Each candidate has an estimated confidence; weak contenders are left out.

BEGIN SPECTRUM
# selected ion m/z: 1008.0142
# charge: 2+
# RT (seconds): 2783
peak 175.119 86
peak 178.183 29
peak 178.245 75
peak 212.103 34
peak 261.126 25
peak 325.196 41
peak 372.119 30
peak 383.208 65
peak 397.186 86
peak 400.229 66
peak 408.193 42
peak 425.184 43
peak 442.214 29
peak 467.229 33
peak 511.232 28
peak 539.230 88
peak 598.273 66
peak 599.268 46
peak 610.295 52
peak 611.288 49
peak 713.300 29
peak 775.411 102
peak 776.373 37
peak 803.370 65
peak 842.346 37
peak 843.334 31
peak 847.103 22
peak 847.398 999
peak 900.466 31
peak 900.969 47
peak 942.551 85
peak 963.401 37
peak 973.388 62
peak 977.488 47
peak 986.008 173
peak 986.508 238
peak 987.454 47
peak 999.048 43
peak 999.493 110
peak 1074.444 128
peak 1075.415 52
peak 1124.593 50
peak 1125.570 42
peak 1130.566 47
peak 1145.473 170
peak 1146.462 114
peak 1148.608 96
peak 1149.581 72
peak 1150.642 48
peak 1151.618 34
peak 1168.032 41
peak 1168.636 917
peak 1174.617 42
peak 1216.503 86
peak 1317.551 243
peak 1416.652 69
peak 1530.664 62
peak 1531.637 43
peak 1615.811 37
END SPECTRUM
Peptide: no peptide assigned
Neutral mass: 2014.014 Da

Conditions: The sample comes from Pyropia haitanensis. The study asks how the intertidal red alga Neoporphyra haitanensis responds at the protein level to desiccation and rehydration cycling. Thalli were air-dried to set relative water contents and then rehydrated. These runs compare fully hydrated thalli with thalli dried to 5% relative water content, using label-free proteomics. The sample: material: thalli; treatment: hydrated (control). Protease: trypsin. Instrument: Orbitrap Fusion Lumos; fragmentation: HCD.